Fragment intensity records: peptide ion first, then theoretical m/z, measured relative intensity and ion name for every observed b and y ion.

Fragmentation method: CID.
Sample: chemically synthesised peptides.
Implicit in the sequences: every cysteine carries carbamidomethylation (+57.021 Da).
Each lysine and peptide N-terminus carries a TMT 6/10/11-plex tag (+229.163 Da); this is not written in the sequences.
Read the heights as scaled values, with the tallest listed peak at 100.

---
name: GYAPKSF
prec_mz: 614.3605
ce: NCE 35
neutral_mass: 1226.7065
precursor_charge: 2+
m_z: [253.118, 287.192, 450.255, 488.305, 521.292, 531.821, 707.429, 778.466, 941.529]
int: [5, 17, 50, 60, 68, 33, 100, 42, 14]
label: ["y2", "b1", "b2", "b5(2+)", "b3", "b6(2+)", "y4", "y5", "y6"]

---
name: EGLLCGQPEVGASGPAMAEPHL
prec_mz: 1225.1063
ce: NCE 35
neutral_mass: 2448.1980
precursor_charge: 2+
m_z: [359.213, 366.214, 416.234, 495.256, 529.318, 566.293, 642.402, 683.327, 697.334, 802.433, 859.455, 865.424, 904.409, 922.445, 987.513, 1009.477, 1046.004, 1080.514, 1084.566, 1137.536, 1159.559, 1213.608, 1236.604, 1312.677, 1365.647, 1369.698, 1440.735, 1462.699, 1527.767, 1584.789, 1590.758, 1647.780, 1752.879, 1807.810, 1883.919, 1920.894, 1954.956]
int: [5, 18, 2, 1, 8, 3, 14, 1, 5, 9, 10, 9, 3, 18, 100, 16, 3, 10, 1, 38, 59, 11, 4, 43, 3, 15, 26, 66, 24, 14, 1, 13, 10, 11, 9, 1, 15]
label: ["b1", "y3", "b2", "y4", "b3", "y5", "b4", "y14(2+)", "y6", "b5", "b6", "y8", "y18(2+)", "y9", "b7", "y10", "y21(2+)", "y11", "b8", "y12", "b21(2+)", "b9", "y13", "b10", "y14", "b11", "b12", "y15", "b13", "b14", "y16", "y17", "b16", "y18", "b17", "y19", "b18"]

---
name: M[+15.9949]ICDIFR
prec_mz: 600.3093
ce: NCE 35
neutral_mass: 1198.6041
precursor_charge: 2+
m_z: [175.119, 322.187, 355.668, 377.206, 435.271, 490.290, 550.298, 650.320, 710.329, 765.347, 823.413, 878.431, 1025.500]
int: [4, 3, 1, 8, 100, 6, 6, 2, 7, 59, 6, 10, 8]
label: ["y1", "y2", "y5(2+)", "b1", "y3", "b2", "y4", "b3", "y5", "b4", "y6", "b5", "b6"]